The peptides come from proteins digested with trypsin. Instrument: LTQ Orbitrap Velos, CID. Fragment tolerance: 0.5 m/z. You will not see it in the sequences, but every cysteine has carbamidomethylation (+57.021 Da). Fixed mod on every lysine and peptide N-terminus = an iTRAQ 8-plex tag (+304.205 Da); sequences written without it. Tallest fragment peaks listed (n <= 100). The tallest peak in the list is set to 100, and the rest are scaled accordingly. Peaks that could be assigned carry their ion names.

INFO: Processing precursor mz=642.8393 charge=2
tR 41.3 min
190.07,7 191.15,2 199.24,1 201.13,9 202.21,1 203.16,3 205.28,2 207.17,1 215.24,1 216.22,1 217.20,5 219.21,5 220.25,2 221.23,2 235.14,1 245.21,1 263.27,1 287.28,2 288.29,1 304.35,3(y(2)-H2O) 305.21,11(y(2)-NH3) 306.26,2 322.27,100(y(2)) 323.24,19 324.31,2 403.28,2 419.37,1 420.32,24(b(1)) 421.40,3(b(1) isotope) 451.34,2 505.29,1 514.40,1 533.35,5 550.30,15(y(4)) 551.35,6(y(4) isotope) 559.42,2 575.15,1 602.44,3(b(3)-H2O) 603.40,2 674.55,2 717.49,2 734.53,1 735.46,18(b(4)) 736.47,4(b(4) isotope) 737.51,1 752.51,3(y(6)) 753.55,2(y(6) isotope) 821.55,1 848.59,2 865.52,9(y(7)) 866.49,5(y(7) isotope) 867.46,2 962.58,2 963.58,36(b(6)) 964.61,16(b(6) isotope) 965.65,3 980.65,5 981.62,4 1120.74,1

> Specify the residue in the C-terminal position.
Arginine, symbol R.

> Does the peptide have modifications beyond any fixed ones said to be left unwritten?
Nope.

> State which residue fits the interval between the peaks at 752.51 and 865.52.
The distance between the peaks is 113.01, which fits the residue mass of leucine or isoleucine (L/I), 113.08.

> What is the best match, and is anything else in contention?
  DLSDLDFR, fairly confident, 95%

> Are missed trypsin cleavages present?
No, none.

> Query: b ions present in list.
b1, b4 and b6.

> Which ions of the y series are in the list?
y2, y4, y6 and y7.

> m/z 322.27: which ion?
m/z 322.27 is labelled y(2), which refers to the last 2 residues (FR), charge 1+.